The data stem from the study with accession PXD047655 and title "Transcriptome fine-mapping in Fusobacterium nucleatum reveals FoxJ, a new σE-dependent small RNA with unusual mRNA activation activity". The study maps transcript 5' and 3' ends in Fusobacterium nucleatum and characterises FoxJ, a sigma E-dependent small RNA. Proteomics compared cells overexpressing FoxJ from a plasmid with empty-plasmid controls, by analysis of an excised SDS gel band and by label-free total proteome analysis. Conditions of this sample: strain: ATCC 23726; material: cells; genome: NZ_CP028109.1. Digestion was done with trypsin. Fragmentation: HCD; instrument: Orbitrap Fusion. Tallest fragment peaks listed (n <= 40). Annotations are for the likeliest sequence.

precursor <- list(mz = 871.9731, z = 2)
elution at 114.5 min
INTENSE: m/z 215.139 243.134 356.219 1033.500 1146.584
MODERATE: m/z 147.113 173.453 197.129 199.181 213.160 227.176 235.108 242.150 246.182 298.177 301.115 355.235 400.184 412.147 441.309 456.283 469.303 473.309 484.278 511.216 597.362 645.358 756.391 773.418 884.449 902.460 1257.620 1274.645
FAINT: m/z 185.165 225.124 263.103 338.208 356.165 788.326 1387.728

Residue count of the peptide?
Residues: 15.

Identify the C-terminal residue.
Lysine, K.

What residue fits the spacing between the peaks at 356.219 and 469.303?
Here the gap is 113.084, a match for leucine or isoleucine (L/I) with its residue mass of 113.084.

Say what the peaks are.
ion	m/z
y1	147.113
y2	246.182
y4	473.309
y6	645.358
y7	773.418
y8	902.460
y9	1033.500
y10	1146.584
y11	1274.645
y12	1387.728
b2	243.134
b3	356.219
b4	469.303
b5	597.362
y4-NH3	456.283
y7-NH3	756.391
y8-H2O	884.449
y11-NH3	1257.620
b2-H2O	225.124
b3-H2O	338.208
a2	215.139
a4	441.309
int. LI-CO	199.181
int. LI	227.176
int. IQ	242.150
int. QGD	301.115
int. LIQ	355.235
int. GDQV	400.184
int. ELIQ	484.278

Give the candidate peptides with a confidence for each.
LELIQLMEQGDQVVK
Conf.: 99%
Could also be: none

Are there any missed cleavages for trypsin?
There are none.

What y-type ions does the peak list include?
y1, y2, y4, y6, y7, y8, y9, y10, y11 and y12.

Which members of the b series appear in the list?
b2, b3, b4 and b5.